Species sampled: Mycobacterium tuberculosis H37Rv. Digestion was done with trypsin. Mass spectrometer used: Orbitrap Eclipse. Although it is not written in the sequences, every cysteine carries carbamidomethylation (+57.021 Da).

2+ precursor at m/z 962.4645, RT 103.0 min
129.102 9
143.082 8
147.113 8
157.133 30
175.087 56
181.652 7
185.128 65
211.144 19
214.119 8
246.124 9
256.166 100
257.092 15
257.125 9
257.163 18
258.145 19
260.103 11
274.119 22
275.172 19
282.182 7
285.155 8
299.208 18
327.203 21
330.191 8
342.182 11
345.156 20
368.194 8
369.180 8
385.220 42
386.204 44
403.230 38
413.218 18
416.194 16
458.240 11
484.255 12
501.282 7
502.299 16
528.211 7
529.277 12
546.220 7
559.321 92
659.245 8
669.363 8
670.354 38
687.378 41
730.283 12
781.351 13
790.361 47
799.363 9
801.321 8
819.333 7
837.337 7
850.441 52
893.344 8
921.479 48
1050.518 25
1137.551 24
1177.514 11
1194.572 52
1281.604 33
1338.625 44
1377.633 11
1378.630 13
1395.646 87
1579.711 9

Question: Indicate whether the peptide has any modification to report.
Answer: Yes, it has oxidation on W5.

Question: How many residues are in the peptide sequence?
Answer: Residue count: 19.

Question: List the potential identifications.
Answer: LAAAW(+15.99)GGSGSEAYQGVQQK (0.90)

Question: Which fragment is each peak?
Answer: [(129.102, "y1-H2O"), (143.082, "int. AA"), (147.113, "y1"), (157.133, "a2"), (185.128, "b2"), (214.119, "int. AAA"), (246.124, "int. AW(+15.99)-CO"), (256.166, "b3"), (257.125, "int. QQ"), (257.163, "y2-H2O"), (258.145, "y2-NH3"), (260.103, "int. W(+15.99)G"), (274.119, "int. AW(+15.99)"), (275.172, "y2"), (285.155, "int. QGV"), (299.208, "a4"), (327.203, "b4"), (345.156, "int. AAW(+15.99)"), (385.220, "y3-H2O"), (386.204, "y3-NH3"), (403.230, "y3"), (413.218, "int. QGVQ"), (416.194, "int. AAAW(+15.99)"), (501.282, "a5"), (502.299, "y4"), (529.277, "b5"), (559.321, "y5"), (670.354, "y6-NH3"), (687.378, "y6"), (790.361, "y15-H2O 2+"), (799.363, "y15 2+"), (850.441, "y7"), (921.479, "y8"), (1050.518, "y9"), (1137.551, "y10"), (1194.572, "y11"), (1281.604, "y12"), (1338.625, "y13"), (1377.633, "y14-H2O"), (1378.630, "y14-NH3"), (1395.646, "y14"), (1579.711, "y15-H2O")]